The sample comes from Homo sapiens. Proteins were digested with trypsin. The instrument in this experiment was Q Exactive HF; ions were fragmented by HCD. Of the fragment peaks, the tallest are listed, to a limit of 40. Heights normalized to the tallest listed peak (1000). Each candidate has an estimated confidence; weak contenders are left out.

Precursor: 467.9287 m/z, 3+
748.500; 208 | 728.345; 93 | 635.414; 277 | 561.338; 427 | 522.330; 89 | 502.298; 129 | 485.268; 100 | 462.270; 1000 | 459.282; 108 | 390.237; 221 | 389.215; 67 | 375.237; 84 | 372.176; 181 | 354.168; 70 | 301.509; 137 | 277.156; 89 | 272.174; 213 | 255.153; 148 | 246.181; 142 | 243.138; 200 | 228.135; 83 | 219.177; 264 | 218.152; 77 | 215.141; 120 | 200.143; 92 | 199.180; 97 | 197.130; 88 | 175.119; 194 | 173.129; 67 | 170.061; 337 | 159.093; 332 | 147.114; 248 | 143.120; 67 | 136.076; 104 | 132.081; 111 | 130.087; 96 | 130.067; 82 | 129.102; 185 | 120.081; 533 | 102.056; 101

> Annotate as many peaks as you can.
* 462.270 = y_4
* 561.338 = y_5
* 243.138 = b_2
* 175.119 = y_1
* 372.176 = b_3
* 215.141 = a_2
* 102.056 = imm E
* 485.268 = b_4
* 728.345 = b_6
* 375.237 = y_3
* 354.168 = b_3-H2O

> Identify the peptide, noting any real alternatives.
LEELENLVSSLR - 0.99

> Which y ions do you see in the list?
y1, y3, y4 and y5.